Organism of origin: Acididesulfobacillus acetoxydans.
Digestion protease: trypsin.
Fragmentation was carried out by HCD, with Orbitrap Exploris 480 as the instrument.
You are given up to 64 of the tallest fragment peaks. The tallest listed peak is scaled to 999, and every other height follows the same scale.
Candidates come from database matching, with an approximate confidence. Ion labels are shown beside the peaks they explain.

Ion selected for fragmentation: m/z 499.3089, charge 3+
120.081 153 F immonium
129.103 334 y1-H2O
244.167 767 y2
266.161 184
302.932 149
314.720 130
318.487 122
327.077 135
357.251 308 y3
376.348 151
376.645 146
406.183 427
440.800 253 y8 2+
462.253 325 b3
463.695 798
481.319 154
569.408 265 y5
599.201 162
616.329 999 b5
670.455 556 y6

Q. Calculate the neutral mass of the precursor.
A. The calculation (m/z − 1.00728) × 3 returns 1494.905 Da.

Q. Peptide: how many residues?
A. A total of 13 residues.

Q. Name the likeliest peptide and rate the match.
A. KFWPGPLTLVLPK
Estimated confidence: 99%

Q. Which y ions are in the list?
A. y2, y3, y5, y6 and y8.

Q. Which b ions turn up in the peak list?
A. b3 and b5.

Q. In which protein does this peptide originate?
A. Threonylcarbamoyl-AMP synthase (DEACI_0371, A0A8S0WL05), residues 93 to 105.

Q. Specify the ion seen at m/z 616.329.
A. m/z 616.329 represents b5, namely the first 5 residues (KFWPG), charge 1+.